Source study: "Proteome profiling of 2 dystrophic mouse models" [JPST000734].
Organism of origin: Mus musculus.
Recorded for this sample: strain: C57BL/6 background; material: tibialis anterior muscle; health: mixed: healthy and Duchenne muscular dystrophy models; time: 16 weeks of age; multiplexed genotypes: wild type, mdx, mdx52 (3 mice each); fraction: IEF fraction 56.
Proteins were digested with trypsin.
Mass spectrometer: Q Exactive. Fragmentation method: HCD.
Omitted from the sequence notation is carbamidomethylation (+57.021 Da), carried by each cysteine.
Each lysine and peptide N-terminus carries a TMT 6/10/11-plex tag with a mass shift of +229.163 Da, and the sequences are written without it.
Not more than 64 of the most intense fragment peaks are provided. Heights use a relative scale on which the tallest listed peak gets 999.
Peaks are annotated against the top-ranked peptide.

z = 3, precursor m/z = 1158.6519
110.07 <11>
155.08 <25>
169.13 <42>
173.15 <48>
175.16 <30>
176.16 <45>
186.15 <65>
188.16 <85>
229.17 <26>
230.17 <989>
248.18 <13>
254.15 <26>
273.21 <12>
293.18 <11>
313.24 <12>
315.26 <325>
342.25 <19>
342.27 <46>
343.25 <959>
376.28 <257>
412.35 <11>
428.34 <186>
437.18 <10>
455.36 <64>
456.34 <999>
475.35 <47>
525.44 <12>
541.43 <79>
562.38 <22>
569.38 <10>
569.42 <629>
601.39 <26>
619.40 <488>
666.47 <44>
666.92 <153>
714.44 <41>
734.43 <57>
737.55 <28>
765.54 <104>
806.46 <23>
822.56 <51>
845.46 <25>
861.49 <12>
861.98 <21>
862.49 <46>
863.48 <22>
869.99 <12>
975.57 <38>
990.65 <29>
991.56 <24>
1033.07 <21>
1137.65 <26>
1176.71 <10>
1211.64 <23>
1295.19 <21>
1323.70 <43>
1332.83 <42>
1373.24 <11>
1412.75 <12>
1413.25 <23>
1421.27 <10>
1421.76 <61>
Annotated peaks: y1 (376.28), y2 (475.35), y3 (562.38), y4 (619.40), y5 (734.43), y6 (862.49), y7 (975.57), y8 (1332.83), y8 2+ (666.92), y11 2+ (869.99), b1 (343.25), b2 (456.34), b3 (569.42), b4 (666.47), b5 (765.54), b6 (822.56), b8 (990.65), y4-H2O (601.39), y6-NH3 (845.46), a1 (315.26), a2 (428.34), a3 (541.43), a5 (737.55), internal-GP (155.08), internal-PVG (254.15), internal-DKLQ (714.44), whole tag (230.17)
Possible identities: {"LILPVGPAGGNQM[Oxidation]LEQYDKLQDGSVK": "almost certain, 99%"}
Modifications: oxidation on M13; Chemical formula: C146[13C]12H260N35[15N]3O46S; Share of listed intensity explained: 86%; Bond coverage: 16 of 25; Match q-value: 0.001; Protein match: Protein-L-isoaspartate(D-aspartate) O-methyltransferase (Pcmt1, P23506); Location: 179-204; Species: Mus musculus; Precursor neutral mass: 3472.934 Da